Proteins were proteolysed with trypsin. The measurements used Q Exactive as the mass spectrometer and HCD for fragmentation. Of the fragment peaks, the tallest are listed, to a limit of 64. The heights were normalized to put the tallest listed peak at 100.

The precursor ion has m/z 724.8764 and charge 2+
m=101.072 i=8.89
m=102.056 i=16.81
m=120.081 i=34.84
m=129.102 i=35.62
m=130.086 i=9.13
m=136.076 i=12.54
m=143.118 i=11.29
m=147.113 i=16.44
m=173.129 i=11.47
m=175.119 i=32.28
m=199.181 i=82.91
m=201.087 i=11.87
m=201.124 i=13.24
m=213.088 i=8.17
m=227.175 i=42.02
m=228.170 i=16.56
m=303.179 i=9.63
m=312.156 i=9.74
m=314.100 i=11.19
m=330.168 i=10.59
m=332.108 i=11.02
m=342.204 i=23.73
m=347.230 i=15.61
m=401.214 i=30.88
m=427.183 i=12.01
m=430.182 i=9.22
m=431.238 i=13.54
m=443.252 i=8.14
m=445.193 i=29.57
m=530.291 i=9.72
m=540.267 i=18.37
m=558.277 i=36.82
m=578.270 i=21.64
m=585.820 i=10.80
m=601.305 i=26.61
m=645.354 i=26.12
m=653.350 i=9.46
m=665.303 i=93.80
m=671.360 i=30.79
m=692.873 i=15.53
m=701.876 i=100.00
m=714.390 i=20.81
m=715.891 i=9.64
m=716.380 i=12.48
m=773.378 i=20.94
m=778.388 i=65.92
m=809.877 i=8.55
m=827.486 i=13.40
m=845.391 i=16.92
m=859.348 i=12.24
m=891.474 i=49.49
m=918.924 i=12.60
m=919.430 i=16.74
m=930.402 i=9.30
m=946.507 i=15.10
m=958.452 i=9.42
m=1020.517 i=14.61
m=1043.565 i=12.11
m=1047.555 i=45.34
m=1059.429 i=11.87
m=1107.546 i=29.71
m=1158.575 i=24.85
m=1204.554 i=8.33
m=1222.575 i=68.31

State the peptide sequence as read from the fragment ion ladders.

A precursor at m/z 724.8764 with charge 2+ means a neutral mass of 1447.738 Da.

y series, reading in from the C-terminus, initial value water plus a proton (19.018):
y1 175.119: +156.101 = R
y2 303.179: +128.060 = Q
y3 431.238: +128.059 = Q
y4 578.270: +147.032 = M(+15.99)
y5 665.303: +87.033 = S
y6 778.388: +113.085 = L/I
y7 891.474: +113.086 = L/I
y8 1020.517: +129.043 = E
y9 1107.546: +87.029 = S
y10 1222.575: +115.029 = D
Difference between MH+ and the last y ion: 226.17 = possibly L/I + L/I

b ladder (N-terminus first), start = proton (1.007):
b2 227.175: +226.168 = possibly L/I + L/I
b3 342.204: +115.029 = D
b5 558.277: +216.073 = tentatively D + T, or E + S, order unknown
b6 671.360: +113.083 = L/I

Reading, N- to C-terminus: <226.168>DSELLSM(ox)QQR (unresolved stretches are given as masses). Any L could be I.

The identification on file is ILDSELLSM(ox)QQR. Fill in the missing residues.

IL weighs 226.168, for the gap of 226.168.
The whole peptide comes to 1447.734 Da, against 1447.738 measured.

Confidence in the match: 99%
Assignments: 665.303 = y5; 199.181 = a2; 1222.575 = y10; 778.388 = y6; 891.474 = y7; 227.175 = b2; 558.277 = b5; 175.119 = y1; 671.360 = b6; 1107.546 = y9; 445.193 = internal-LDSE; 601.305 = y5-CH4SO; 1158.575 = y10-CH4SO; 342.204 = b3; 578.270 = y4; 714.390 = y6-CH4SO; 540.267 = b5-H2O; 102.056 = immonium E; 692.873 = precursor-CH4SO 2+; 1020.517 = y8; 431.238 = y3; 201.124 = internal-LS; 173.129 = internal-LS-CO; 314.100 = internal-DSE-H2O; 332.108 = internal-DSE; 330.168 = internal-SEL; 312.156 = internal-SEL-H2O; 303.179 = y2; 653.350 = b6-H2O; 101.072 = immonium Q; 1204.554 = y10-H2O; 443.252 = internal-SELL